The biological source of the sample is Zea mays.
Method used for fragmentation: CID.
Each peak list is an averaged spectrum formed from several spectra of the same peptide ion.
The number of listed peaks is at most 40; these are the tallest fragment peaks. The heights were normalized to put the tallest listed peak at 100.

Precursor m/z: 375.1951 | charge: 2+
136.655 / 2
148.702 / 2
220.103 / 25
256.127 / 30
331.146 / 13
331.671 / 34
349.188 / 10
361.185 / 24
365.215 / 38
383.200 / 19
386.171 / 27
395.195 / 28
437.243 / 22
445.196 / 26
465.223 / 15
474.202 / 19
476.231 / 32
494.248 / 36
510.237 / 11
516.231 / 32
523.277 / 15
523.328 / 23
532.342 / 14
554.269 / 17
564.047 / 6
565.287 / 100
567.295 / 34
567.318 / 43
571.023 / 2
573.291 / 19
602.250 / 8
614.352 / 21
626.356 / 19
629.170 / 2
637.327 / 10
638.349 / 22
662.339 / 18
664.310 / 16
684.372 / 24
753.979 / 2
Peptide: SPAEFAK
Reliability: almost certain, 98%
Modifications: none; Elemental formula: C34H52N8O11; Intensity explained: 40%; Stretches of unproven order: F5-K7
Peak identities:
256.127	b3
331.671	y6^2
365.215	y3
445.196	internal-PAEF
476.231	y4-H2O
494.248	y4
516.231	internal-PAEFA
565.287	y5
662.339	y6